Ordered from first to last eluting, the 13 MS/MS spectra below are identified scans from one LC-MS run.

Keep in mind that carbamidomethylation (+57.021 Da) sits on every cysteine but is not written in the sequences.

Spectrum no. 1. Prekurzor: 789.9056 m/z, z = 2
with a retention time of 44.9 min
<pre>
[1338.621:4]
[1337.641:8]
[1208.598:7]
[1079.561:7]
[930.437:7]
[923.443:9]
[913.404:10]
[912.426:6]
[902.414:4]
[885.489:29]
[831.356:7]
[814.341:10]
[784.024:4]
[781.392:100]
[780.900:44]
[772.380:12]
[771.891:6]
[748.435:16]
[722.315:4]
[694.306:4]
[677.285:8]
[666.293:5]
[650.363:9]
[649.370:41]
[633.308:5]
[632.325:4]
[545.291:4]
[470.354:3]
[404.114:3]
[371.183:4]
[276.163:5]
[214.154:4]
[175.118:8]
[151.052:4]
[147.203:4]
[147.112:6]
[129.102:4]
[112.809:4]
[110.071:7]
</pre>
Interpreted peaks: y1 +R (175.118), y2 +T (276.163), y5 +PYI (649.370), y6 +V (748.435), y7 +H (885.489), y9 +GH (1079.561), y10 +E (1208.598), y11 +E (1337.641), b3 +QLE (371.183), b6 +EGH (694.306), b7 +H (831.356), b8 +V (930.437), y5-NH3 (632.325), b6-NH3 (677.285), b7-NH3 (814.341), b8-H2O (912.426), b8-NH3 (913.404), a2 (214.154), p-H2O++ (780.900), p-NH3++ (781.392), imm H (110.071)
Candidates, best first: {"QLEEGHHVPYITR": 0.99}
Theoretical neutral mass: 1577.7950 Da

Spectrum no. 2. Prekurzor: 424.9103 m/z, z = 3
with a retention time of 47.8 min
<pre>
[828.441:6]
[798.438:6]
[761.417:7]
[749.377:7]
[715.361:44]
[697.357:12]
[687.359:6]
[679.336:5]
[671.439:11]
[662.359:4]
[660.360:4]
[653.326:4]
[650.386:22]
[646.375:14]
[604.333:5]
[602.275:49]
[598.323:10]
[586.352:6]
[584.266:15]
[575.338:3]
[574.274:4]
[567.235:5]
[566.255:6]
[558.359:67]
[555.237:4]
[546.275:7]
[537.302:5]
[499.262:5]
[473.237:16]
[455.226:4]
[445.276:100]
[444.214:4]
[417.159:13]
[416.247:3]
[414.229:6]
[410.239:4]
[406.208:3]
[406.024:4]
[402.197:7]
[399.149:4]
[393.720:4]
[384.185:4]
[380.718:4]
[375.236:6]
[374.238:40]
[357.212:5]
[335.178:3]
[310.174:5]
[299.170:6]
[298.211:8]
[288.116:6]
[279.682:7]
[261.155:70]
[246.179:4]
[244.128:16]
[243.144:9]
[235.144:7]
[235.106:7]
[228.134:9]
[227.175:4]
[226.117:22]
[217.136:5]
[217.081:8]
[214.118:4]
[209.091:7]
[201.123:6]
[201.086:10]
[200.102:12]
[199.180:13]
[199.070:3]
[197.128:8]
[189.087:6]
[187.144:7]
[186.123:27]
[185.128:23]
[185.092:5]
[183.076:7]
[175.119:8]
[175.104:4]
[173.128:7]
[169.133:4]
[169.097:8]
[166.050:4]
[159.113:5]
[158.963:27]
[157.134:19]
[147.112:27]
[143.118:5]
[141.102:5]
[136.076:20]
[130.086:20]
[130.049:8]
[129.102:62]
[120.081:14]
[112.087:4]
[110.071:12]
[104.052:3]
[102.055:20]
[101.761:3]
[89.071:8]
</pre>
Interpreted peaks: y1 +K (147.112), y2 +N (261.155), y3 +I (374.238), y4 +A (445.276), y5 +L (558.359), y5++ (279.682), y6 +I (671.439), b2 +GK (186.123), b4 +SE (402.197), b5 +A (473.237), b6 +E (602.275), b7 +I (715.361), b8 +L (828.441), y1-H2O (129.102), y1-NH3 (130.086), y2-H2O (243.144), y2-NH3 (244.128), y3-NH3 (357.212), b2-NH3 (169.097), b4-H2O (384.185), b5-H2O (455.226), b6-H2O (584.266), b8-NH3++ (406.208), internal LA-CO (157.134), internal EA-H2O (183.076), internal LA (185.128), internal SE-CO (189.087), internal SE-H2O (199.070), internal IL-CO (199.180), internal EA (201.086), internal SE (217.081), internal IL (227.175), internal IN (228.134), internal SEA (288.116), internal ILA (298.211), internal AIN (299.170), internal SEAE (417.159), imm E (102.055)
Candidates, best first: {"GKSEAEILAINK": 0.99}
Theoretical neutral mass: 1271.7085 Da

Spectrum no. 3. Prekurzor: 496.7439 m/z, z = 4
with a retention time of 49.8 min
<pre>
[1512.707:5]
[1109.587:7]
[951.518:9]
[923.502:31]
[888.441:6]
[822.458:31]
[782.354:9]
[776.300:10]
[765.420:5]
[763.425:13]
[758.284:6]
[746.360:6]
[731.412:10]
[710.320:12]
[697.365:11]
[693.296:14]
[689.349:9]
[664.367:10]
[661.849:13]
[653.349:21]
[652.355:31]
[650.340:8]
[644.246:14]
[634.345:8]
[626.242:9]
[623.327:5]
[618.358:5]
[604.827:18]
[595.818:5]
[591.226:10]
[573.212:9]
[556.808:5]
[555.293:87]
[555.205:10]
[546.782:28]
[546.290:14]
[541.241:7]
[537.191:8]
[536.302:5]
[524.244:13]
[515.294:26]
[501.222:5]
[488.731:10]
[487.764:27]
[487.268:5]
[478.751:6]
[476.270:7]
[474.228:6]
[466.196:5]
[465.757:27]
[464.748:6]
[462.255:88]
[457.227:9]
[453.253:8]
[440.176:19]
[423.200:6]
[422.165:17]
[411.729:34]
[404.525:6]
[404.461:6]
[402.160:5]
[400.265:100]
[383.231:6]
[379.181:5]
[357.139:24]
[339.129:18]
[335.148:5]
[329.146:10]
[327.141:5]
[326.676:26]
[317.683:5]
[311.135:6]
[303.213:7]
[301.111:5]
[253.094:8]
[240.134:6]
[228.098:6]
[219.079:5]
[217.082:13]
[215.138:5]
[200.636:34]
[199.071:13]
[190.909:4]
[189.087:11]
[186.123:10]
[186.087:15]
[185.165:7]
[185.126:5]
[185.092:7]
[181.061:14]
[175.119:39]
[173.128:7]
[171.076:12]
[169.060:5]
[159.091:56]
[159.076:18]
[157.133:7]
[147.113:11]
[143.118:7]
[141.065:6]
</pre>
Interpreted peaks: y1 +R (175.119), y2 +K (303.213), y3 +P (400.265), y3++ (200.636), y4 +D (515.294), y5 +H (652.355), y5++ (326.676), y7 +GL (822.458), y7++ (411.729), y8 +T (923.502), y8++ (462.255), y9 +W (1109.587), y9++ (555.293), y10++ +V (604.827), y11++ +N (661.849), y12++ +A (697.365), b2 +ES (217.082), b6 (591.226), b8 +AN (776.300), y5-H2O (634.345), y8-H2O++ (453.253), y9-H2O++ (546.290), y9-NH3++ (546.782), y10-H2O++ (595.818), y11-NH3++ (653.349), y13-NH3++ (746.360), b2-H2O (199.071), b4-H2O (357.139), b6-H2O (573.212), b7-H2O (644.246), b8-H2O (758.284), a2 (189.087), internal GT-H2O (141.065), internal GT (159.076), internal AN (186.087), internal HD (253.094), internal DAN (301.111), internal TDAN (402.160), internal GLHD (423.200), imm W (159.091)
Candidates, best first: {"ESGTTDANVWTGLHDPKR": 0.99}
Theoretical neutral mass: 1982.9446 Da

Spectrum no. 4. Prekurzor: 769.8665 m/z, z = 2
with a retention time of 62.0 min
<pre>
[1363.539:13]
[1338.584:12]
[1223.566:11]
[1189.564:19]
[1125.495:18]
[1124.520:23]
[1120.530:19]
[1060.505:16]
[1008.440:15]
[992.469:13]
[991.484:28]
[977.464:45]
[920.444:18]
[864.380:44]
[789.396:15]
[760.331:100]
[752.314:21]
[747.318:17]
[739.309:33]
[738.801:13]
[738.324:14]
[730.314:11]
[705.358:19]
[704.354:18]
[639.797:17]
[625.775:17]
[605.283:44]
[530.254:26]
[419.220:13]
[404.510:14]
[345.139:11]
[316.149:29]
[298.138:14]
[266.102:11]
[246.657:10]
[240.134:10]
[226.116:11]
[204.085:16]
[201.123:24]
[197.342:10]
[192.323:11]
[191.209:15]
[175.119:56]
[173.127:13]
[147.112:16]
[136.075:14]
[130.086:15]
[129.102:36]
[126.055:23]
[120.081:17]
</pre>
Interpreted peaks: y1 +K (147.112), y5 (419.220), y7 +GE (605.283), y8 +V (704.354), y9 +C (864.380), y10 +L (977.464), y11 +M[+15.9949] (1124.520), y12 +V (1223.566), y13 +D (1338.584), b2 +VT (201.123), b3 +D (316.149), y1-H2O (129.102), y1-NH3 (130.086), y6-H2O (530.254), y11-CH4SO (1060.505), b3-H2O (298.138), a2 (173.127), internal GETG (345.139)
Candidates, best first: {"VTDVM[+15.9949]LCVGETGGGK": 0.99}
Theoretical neutral mass: 1537.7116 Da

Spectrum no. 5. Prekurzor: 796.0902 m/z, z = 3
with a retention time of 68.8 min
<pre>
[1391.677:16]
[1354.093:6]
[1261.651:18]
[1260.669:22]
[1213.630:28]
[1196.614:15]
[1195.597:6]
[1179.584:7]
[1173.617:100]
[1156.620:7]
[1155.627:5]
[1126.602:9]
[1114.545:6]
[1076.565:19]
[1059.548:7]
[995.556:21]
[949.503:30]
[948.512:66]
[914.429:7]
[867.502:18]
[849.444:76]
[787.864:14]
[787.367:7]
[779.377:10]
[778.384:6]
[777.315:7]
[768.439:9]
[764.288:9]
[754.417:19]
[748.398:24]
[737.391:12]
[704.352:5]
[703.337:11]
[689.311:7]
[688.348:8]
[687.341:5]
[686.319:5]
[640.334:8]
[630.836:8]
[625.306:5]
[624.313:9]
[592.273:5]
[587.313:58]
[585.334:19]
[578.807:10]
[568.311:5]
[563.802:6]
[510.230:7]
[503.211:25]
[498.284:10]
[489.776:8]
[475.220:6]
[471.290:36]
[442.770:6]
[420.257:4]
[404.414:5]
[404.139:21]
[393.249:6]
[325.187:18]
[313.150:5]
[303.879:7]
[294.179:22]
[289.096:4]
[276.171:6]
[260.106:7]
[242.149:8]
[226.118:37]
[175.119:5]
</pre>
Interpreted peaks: y4 (471.290), y5 +N (585.334), y6 +Y (748.398), y7 +T (849.444), y8 +V (948.512), y9 +Q (1076.565), y10 +P (1173.617), y10++ (587.313), y11 +S (1260.669), y11++ (630.836), y12 +M (1391.677), b7 (754.417), b8 +L (867.502), b9 +Q (995.556), b9++ (498.284), b10 +M (1126.602), b10++ (563.802), b11 +S (1213.630), y5-NH3 (568.311), y9-NH3 (1059.548), y10-H2O (1155.627), y10-NH3++ (578.807), y12-H2O++ (687.341), b6-NH3 (624.313), b7-NH3 (737.391), b9-NH3++ (489.776), b11-NH3 (1196.614), internal PQ (226.118), internal LQ (242.149), internal QM (260.106), internal SPQ (313.150), internal PQV (325.187), internal PQVTYN (703.337), y10-H2O isotope (1156.620)
Candidates, best first: {"VKQNGNLLQMSPQVTYNPNLK": 0.99}
Theoretical neutral mass: 2385.2475 Da

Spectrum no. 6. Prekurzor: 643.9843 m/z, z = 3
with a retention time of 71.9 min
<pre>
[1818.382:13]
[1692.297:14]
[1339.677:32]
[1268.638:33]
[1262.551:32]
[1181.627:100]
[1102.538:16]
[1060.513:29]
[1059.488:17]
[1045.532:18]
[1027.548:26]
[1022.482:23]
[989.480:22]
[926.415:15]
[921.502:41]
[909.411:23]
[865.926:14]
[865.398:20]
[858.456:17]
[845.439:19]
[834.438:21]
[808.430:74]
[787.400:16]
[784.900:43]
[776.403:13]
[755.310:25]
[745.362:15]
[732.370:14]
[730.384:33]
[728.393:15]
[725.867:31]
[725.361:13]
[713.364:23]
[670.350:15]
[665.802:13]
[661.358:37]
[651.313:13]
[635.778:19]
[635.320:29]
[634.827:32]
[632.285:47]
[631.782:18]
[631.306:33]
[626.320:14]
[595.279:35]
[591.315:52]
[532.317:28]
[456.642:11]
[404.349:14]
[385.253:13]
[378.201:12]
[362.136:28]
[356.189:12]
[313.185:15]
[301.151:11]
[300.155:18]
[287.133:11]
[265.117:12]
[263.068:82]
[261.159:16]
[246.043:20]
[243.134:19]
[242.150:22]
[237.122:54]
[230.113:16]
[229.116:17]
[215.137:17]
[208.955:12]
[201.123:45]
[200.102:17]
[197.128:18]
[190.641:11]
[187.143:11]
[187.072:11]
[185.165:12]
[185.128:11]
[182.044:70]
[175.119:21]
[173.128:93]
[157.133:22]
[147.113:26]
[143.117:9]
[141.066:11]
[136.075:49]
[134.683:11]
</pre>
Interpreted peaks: y1 +R (175.119), y5 (532.317), y6 +E (661.358), y7 +F (808.430), y8 +L (921.502), y10 +PY (1181.627), y10++ (591.315), y11 +S (1268.638), y11++ (634.827), y12 +A (1339.677), y12++ (670.350), y14++ +TQ (784.900), y15++ +V (834.438), b2 +DM[+15.9949] (263.068), b3 +V (362.136), y11-NH3++ (626.320), y13-H2O++ (725.361), y13-NH3++ (725.867), internal ATG (230.113), internal QAS (287.133), internal TQA (301.151), imm Y (136.075)
Candidates, best first: {"DM[+15.9949]VTQASPYLFEATGKR": 0.99}
Theoretical neutral mass: 1928.9302 Da

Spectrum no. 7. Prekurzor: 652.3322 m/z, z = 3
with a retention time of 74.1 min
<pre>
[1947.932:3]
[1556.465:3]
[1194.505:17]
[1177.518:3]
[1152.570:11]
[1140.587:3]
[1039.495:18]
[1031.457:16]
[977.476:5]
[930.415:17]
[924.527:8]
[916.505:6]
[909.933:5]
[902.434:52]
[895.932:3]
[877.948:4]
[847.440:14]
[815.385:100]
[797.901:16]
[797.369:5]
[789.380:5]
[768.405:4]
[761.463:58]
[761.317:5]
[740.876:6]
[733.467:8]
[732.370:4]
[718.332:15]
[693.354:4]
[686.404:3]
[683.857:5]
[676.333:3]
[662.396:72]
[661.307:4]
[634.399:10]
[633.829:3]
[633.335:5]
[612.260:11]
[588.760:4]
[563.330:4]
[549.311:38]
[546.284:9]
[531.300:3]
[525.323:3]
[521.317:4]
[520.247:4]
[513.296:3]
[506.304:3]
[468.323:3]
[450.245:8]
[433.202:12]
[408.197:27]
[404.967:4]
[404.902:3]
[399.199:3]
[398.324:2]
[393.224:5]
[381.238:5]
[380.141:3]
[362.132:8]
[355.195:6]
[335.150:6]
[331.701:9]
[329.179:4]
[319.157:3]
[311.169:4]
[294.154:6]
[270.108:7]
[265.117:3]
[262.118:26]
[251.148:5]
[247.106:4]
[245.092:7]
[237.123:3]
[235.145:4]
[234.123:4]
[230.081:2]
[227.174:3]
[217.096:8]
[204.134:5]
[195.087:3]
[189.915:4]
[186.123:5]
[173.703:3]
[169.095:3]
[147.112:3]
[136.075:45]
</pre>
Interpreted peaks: y1 +K (147.112), y2 +G (204.134), y3 +D (319.157), y4 +N (433.202), y5 +I (546.284), y6 +D (661.307), y7 +G (718.332), y8 +P (815.385), y8++ (408.197), y9 +D (930.415), y10 +T (1031.457), y11 +Y (1194.505), b2 +HG (195.087), b3 +V (294.154), b4 +V (393.224), b5 +G (450.245), b6 +V (549.311), b7 +L (662.396), b7++ (331.701), b8 +V (761.463), b8++ (381.238), b9 +Y (924.527), b10++ +T (513.296), b11 +D (1140.587), y2-H2O (186.123), y8-H2O (797.369), y11-H2O++ (588.760), b6-H2O (531.300), b18-H2O++ (895.932), a6 (521.317), a7 (634.399), a8 (733.467), internal YT-CO (237.123), internal YT-H2O (247.106), internal YT (265.117), internal DPG (270.108), internal YTD-H2O (362.132), internal YTD (380.141), internal PGDIND (612.260), imm Y (136.075)
Candidates, best first: {"HGVVGVLVYTDPGDINDGK": 0.99}
Theoretical neutral mass: 1953.9796 Da

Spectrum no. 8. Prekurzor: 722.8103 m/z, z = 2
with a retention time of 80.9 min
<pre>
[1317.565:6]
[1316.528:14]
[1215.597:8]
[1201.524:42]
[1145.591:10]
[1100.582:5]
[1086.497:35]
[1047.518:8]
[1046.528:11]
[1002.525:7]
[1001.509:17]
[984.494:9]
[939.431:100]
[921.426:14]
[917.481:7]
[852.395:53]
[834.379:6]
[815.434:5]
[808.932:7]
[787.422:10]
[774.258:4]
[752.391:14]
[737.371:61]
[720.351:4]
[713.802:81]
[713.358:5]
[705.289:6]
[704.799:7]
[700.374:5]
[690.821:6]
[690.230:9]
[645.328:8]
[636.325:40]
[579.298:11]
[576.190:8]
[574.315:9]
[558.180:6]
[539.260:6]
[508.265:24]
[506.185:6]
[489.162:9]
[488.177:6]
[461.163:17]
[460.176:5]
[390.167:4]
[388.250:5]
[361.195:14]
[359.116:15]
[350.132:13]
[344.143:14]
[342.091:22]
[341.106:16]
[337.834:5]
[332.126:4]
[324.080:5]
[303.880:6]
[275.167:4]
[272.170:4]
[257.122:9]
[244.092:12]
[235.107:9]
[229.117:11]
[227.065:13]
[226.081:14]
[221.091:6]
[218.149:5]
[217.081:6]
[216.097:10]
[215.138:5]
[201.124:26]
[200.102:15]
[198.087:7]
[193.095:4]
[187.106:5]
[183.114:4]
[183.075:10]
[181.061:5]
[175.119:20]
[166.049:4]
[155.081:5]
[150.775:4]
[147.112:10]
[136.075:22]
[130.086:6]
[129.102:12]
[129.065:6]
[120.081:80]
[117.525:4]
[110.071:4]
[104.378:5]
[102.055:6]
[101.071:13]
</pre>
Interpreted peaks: y1 +R (175.119), y2 +W (361.195), y3 +F (508.265), y4 +A (579.298), y5 +G (636.325), y6 +T (737.371), y7 +D (852.395), y8 +S (939.431), y9 +F (1086.497), y10 +D (1201.524), b2 +QD (244.092), b3 +D (359.116), b4 +F (506.185), y6-NH3 (720.351), y7-H2O (834.379), y8-H2O (921.426), b2-H2O (226.081), b2-NH3 (227.065), b3-H2O (341.106), b3-NH3 (342.091), b4-H2O (488.177), b4-NH3 (489.162), b5-NH3 (576.190), b6-H2O (690.230), a1 (101.071), a2 (216.097), p-H2O++ (713.802), internal GA (129.065), internal DT (217.081), internal FS (235.107), internal DFS (350.132), imm F (120.081)
Candidates, best first: {"QDDFSDTGAFWR": 0.99}
Theoretical neutral mass: 1443.6055 Da

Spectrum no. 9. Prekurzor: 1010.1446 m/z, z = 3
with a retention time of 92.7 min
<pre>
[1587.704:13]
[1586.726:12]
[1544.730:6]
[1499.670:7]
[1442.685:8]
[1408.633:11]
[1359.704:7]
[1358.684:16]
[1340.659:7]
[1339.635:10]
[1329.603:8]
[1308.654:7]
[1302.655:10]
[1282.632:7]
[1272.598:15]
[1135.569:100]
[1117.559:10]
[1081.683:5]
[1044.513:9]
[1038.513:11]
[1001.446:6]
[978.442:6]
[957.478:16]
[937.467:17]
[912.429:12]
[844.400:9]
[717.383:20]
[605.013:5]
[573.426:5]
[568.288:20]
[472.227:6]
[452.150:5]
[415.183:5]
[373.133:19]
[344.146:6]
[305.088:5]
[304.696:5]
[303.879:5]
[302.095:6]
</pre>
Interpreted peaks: y8 (717.383), y10 +GY (937.467), y11 +T (1038.513), y12 +P (1135.569), y12++ (568.288), y13 +F (1282.632), y14 +G (1339.635), y15 +C (1499.670), y16 +S (1586.726), b3 +IDD (344.146), b4 +A (415.183), b12 (1329.603), b13 +I (1442.685), y12-H2O (1117.559), y19-NH3++ (978.442), internal DDA (302.095), internal SCG (305.088), internal DDAA (373.133)
Candidates, best first: {"IDDAAPMDKVCLISCGFPTGYGAAVNSAK": 0.90}
Theoretical neutral mass: 3027.4140 Da

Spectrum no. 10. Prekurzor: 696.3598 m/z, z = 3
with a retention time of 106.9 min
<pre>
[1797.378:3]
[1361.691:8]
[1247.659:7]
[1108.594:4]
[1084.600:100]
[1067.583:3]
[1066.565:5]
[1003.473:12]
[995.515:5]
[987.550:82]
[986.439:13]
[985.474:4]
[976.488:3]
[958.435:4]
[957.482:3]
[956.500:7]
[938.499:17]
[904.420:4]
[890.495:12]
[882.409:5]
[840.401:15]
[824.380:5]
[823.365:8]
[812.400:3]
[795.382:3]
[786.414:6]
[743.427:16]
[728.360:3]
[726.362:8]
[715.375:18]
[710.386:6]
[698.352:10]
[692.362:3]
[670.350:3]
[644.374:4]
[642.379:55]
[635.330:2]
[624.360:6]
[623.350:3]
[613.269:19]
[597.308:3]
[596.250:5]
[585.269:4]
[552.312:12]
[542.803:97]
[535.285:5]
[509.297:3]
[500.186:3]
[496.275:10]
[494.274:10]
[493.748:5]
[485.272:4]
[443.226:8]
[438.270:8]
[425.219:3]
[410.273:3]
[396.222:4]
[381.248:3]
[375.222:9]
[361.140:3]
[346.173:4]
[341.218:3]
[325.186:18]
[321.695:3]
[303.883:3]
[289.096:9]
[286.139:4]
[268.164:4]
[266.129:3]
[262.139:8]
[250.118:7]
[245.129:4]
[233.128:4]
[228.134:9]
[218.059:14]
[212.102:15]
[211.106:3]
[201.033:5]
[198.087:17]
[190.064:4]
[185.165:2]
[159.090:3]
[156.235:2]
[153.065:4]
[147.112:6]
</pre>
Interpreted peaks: y1 +K (147.112), y2 +D (262.139), y3 +L (375.222), y6 +PGI (642.379), y6++ (321.695), y7 +T (743.427), y8 +F (890.495), y9 +P (987.550), y9++ (494.274), y10 +P (1084.600), y10++ (542.803), y11 +Y (1247.659), b2 +GC (218.059), b3 +A (289.096), b5 +PN (500.186), b6 +L (613.269), b7 +L (726.362), b8 +N (840.401), b9 +Y (1003.473), y9-H2O++ (485.272), y10-NH3 (1067.583), b6-NH3 (596.250), b9-NH3 (986.439), a2 (190.064), a8 (812.400), internal PN (212.102), internal NL (228.134), internal PF (245.129), internal PGI (268.164), internal PNL (325.186), internal NLL (341.218), internal PFT (346.173), internal PGIL (381.248), internal APNL (396.222), internal PNLL (438.270), internal PPFT (443.226), internal PGILD (496.275), internal PNLLN (552.312), internal PNLLNY (715.375)
Candidates, best first: {"GCAPNLLNYPPFTPGILDK": 0.99}
Theoretical neutral mass: 2086.0557 Da

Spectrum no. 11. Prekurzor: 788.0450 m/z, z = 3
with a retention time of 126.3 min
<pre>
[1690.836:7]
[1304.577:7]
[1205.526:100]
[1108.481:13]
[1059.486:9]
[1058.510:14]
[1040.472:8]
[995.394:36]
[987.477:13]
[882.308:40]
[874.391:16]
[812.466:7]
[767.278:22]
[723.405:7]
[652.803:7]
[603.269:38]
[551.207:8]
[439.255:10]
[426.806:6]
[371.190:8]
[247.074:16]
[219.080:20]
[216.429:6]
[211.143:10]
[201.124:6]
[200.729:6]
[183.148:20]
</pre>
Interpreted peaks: y4 (551.207), y6 +SE (767.278), y7 +D (882.308), y8 +L (995.394), y9 +L (1108.481), y10 +P (1205.526), y10++ (603.269), y11++ +V (652.803), b2 +DM (247.074), b8 (874.391), b9 +L (987.477), b10 +A (1058.510), a2 (219.080), internal PL-CO (183.148), internal PL (211.143), internal LQE (371.190), internal PLLD (439.255)
Candidates, best first: {"DMASVLQELAVPLLDSEDCEK": 0.99}
Theoretical neutral mass: 2361.1080 Da

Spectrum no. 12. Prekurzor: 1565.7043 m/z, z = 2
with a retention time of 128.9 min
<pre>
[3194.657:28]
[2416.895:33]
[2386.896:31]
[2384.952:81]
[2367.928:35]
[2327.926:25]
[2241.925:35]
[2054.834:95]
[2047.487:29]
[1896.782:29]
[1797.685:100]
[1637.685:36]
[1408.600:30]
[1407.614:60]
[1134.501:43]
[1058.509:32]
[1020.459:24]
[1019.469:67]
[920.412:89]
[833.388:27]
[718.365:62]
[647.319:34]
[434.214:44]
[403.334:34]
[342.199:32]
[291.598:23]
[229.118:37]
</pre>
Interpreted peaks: y3 +VCR (434.214), y5 +NV (647.319), y6 +A (718.365), y7 +D (833.388), y8 +S (920.412), y9 +V (1019.469), y10 +D (1134.501), y12 +SW (1407.614), y14 +DD (1637.685), y15 +C (1797.685), y16 +V (1896.782), y18 +GT (2054.834), y20 +SW (2327.926), y21 +G (2384.952), b2 +VE (229.118), b3 +I (342.199), y21-NH3 (2367.928), b9-H2O (1058.509)
Candidates, best first: {"VEILYQGSWGTVCDDSWDVSDANVVCR": 0.99}
Theoretical neutral mass: 3129.3808 Da

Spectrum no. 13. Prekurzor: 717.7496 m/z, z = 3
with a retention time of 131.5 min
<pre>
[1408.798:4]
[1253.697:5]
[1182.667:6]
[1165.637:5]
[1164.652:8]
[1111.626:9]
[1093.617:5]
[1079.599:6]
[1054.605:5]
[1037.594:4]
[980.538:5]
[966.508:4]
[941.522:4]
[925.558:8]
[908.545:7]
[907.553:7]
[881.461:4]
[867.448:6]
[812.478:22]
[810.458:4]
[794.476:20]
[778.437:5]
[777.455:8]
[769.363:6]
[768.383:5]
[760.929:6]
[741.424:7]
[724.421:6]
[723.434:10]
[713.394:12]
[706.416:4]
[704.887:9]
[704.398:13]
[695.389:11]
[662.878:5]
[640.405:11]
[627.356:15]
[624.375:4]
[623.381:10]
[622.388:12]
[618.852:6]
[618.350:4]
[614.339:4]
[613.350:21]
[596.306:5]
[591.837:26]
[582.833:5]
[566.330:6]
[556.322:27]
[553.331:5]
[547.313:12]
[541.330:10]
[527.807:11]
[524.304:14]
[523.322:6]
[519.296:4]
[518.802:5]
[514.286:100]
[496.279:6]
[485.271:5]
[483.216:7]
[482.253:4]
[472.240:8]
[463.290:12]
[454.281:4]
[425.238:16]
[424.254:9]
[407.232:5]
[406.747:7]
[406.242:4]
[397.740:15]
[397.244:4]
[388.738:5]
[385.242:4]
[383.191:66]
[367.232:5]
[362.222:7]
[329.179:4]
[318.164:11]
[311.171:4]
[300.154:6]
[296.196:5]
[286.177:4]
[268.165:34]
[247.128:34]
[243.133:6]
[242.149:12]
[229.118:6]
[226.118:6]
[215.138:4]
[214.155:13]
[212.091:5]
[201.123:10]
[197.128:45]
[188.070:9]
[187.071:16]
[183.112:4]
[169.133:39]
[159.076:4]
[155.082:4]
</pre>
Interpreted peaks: y2 +DL (247.128), y3 +A (318.164), y5 +PV (514.286), y6 +V (613.350), b2 +QL (242.149), b3 +S (329.179), b5 +IV (541.330), b6 +V (640.405), b8 +TA (812.478), b9 +L (925.558), b10 +E (1054.605), b11 +G (1111.626), b12 +A (1182.667), b13 +A (1253.697), y2-H2O (229.118), y3-H2O (300.154), y5-H2O (496.279), y12-H2O (1079.599), b3-H2O (311.171), b4-H2O (424.254), b4-NH3 (425.238), b5-H2O (523.322), b5-NH3 (524.304), b6-H2O (622.388), b6-NH3 (623.381), b7-H2O (723.434), b7-NH3 (724.421), b8-H2O (794.476), b9-H2O (907.553), b9-NH3 (908.545), b10-NH3 (1037.594), b11-H2O (1093.617), b12-H2O (1164.652), b12-NH3 (1165.637), a2 (214.155), internal EG-CO (159.076), internal VP-CO (169.133), internal LS-H2O (183.112), internal EG (187.071), internal VP (197.128), internal LS (201.123), internal TL (215.138), internal LE (243.133), internal PVA (268.165), internal VPV (296.196), internal VPVA (367.232), internal PVAD (383.191), internal VTAL (385.242)
Candidates, best first: {"QLSIVVTALEGAAATLVPVADL": 0.99}
Theoretical neutral mass: 2150.2198 Da

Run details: Sample conditions: strain: C57BL/6J; material: feces; treatment: 20% casein protein diet. For digestion, trypsin was used. Spectra from Q Exactive HF, fragmentation method HCD.